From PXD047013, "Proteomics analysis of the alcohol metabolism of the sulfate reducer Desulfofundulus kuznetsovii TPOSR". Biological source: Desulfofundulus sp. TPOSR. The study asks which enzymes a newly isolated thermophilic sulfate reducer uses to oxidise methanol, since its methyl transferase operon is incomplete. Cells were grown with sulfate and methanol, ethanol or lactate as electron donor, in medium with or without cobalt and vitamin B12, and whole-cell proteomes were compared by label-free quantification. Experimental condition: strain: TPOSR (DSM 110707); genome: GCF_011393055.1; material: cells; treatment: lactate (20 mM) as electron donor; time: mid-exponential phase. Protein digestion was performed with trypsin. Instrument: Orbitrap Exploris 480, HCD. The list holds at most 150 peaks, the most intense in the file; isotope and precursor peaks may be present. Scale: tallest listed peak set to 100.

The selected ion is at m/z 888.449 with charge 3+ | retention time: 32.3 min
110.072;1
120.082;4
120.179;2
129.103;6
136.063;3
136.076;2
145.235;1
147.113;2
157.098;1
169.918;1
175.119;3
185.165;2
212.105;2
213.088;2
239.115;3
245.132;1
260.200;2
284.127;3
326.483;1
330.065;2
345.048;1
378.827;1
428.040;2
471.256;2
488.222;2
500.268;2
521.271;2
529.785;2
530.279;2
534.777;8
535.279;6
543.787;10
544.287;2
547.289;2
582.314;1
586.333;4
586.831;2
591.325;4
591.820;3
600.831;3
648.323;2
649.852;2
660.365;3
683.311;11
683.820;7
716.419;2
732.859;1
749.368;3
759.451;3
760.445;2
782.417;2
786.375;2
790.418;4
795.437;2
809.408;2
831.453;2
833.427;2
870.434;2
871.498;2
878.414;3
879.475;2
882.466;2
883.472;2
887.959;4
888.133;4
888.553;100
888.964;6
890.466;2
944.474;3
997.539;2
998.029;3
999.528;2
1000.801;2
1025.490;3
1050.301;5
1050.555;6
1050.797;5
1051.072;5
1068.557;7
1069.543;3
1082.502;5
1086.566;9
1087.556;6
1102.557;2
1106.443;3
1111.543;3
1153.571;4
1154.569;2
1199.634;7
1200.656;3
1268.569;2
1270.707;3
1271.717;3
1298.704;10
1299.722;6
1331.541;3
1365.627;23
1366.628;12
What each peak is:
y(1) +K 147.113
y(2) +L 260.200
y(6) 648.323
y(7) +T 749.368
y(8) +E 878.414
y(9) +F 1025.490
y(10) +G 1082.502
y(12) +DA 1268.569
y(13) +P 1365.627
y(13) 2+ 683.311
y(14) 2+ +V 732.859
y(22) 2+ 1153.571
b(2) +FP 245.132
b(6) 716.419
b(9) +PEG 999.528
b(9) 2+ 500.268
b(10) +S 1086.566
b(10) 2+ 543.787
b(11) +I 1199.634
b(12) +V 1298.704
b(12) 2+ 649.852
b(21) 2+ 1087.556
y(1)-H2O 129.103
b(7)-H2O 795.437
b(10)-H2O 1068.557
b(10)-NH3 1069.543
b(10)-H2O 2+ 534.777
b(11)-H2O 2+ 591.325
b(15)-H2O 2+ 782.417
int(PD) 213.088
int(PEG) 284.127
F immonium 120.082
b(10)-H2O 2+ M+1 535.279
b(10) 2+ M+1 544.287
y(13) M+1 1366.628
Best match: FPIRTTPEGSIVPDAGFETGTDDLK
Certainty: very strong
Other candidates: none
Modified residues: none
Calculated monoisotopic mass: 2662.3126 Da
Bond coverage: 16 of 24
Protein match: Dissimilatory adenylylsulfate reductase beta subunit (SAMN02745219_03057, A0A1M6L4Y0)
Position in protein: 102-126
Precursor neutral mass: 2662.325 Da